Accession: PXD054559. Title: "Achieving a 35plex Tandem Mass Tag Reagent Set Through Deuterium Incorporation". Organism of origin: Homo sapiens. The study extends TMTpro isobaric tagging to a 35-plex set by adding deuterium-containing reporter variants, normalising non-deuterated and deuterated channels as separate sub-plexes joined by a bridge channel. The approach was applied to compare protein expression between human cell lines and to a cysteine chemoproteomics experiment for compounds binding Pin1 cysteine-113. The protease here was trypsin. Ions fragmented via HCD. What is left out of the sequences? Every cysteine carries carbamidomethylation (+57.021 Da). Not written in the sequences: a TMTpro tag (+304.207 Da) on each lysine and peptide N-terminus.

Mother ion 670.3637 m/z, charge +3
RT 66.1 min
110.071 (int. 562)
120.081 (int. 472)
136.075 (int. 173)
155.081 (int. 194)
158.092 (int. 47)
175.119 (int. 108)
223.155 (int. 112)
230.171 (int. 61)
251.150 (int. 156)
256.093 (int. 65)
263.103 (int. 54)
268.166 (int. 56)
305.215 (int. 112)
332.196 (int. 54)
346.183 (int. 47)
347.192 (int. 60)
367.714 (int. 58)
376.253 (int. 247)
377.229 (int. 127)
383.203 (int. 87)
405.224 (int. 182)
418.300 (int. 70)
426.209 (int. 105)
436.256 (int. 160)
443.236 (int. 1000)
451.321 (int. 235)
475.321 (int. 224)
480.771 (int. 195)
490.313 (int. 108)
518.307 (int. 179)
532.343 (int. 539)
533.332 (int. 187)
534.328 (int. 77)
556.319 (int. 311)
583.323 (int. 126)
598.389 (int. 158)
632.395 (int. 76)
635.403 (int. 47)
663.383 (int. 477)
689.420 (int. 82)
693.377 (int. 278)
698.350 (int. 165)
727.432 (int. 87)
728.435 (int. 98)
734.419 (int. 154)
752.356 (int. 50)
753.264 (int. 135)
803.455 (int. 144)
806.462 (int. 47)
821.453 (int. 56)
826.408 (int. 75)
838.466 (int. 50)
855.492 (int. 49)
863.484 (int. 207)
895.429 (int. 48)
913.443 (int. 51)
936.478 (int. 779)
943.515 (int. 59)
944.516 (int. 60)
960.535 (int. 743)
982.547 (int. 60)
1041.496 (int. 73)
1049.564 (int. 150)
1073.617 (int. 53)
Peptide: AVGMASDIPGLHLPGGGR
Confidence in the match: 0.90
Lower-ranked matches: none
Backbone bonds with an ion: 15 of 17; Taxon: Homo sapiens; Observed mass: 2008.069 Da
Assignments: 443.236: y(5)+, 936.478: b(7)+, 960.535: y(10)+, 110.071: immonium H, 532.343: b(3)+, 663.383: b(4)+, 556.319: y(6)+, 693.377: y(7)+, 376.253: b(1)+, 475.321: b(2)+, 863.484: y(9)+, 480.771: y(10)++, 155.081: int(PG), 405.224: int(PGLH), 518.307: int(PGLHL), 251.150: int(LH), 734.419: b(5)+, 1049.564: b(8)+, 223.155: int(LH-CO), 305.215: tag ion, 175.119: y(1)+, 426.209: y(5)-NH3+, 347.192: y(7)++, 944.516: y(10)-NH3+ iso1, 943.515: y(10)-NH3+, 821.453: b(6)+, 268.166: int(IPG), 1073.617: y(11)+, 346.183: y(4)+, 158.092: y(1)-NH3+, 806.462: y(8)+